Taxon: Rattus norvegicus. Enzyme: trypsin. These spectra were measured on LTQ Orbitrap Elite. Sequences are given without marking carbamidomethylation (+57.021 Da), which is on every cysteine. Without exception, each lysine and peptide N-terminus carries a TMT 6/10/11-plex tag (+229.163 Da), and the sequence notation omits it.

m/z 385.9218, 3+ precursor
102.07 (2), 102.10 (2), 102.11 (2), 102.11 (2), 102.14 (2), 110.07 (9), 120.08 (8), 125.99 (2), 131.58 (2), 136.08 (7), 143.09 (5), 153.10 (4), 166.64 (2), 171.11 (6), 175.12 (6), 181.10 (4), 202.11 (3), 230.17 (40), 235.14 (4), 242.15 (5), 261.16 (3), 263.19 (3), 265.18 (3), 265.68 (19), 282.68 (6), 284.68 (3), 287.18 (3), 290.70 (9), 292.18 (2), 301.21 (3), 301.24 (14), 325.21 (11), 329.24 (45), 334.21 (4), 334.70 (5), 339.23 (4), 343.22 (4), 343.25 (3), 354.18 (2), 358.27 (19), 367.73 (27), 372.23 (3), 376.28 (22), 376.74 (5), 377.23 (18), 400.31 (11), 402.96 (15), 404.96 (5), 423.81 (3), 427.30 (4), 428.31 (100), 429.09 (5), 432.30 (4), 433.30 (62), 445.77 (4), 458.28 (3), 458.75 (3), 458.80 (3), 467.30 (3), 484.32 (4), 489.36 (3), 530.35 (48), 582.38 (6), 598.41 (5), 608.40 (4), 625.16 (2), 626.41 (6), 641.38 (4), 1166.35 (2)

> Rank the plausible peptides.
{"VVPTPGK": "confident, 98%"}

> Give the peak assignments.
376.28 -> y1; 433.30 -> y2; 530.35 -> y3; 265.68 -> y3^2; 329.24 -> b1; 428.31 -> b2; 626.41 -> b4; 358.27 -> y1-H2O; 608.40 -> b4-H2O; 301.24 -> a1; 400.31 -> a2; 598.41 -> a4; 230.17 -> cleaved tag

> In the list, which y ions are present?
y1, y2 and y3.

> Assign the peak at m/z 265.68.
At m/z 265.68 the ion is y3^2, which denotes the last 3 residues (PGK), charge 2+.

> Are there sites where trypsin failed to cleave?
No, none.